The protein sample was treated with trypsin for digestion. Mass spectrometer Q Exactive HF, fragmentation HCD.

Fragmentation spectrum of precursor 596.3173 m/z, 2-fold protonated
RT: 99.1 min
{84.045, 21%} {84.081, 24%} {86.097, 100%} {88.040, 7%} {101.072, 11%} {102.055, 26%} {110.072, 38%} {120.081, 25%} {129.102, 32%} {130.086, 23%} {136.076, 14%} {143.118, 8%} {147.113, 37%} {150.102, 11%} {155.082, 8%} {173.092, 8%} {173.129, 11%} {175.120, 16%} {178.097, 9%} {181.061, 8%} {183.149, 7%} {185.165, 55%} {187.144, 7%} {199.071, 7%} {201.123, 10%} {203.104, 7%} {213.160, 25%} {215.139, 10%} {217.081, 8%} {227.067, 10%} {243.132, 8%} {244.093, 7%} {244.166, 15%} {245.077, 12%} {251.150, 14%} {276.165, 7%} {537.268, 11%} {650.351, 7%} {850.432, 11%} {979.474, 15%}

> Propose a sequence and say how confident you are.
VLEAEIDQFK (99%)

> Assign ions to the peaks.
imm E-H2O 84.045 | imm K-NH3 84.081 | imm L/I 86.097 | imm D 88.040 | imm Q 101.072 | imm E 102.055 | imm F 120.081 | y1-H2O 129.102 | y1-NH3 130.086 | y1 147.113 | a2 185.165 | b2 213.160 | LE-CO internal 215.139 | LE internal 243.132 | DQ internal 244.093 | y4 537.268 | y5 650.351 | y7 850.432 | y8 979.474

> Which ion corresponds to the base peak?
For m/z 86.097, the assignment is imm L/I: the immonium ion of leucine or isoleucine.

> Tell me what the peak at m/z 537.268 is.
mz=537.268; ion=y4; description=the last 4 residues (DQFK), charge 1+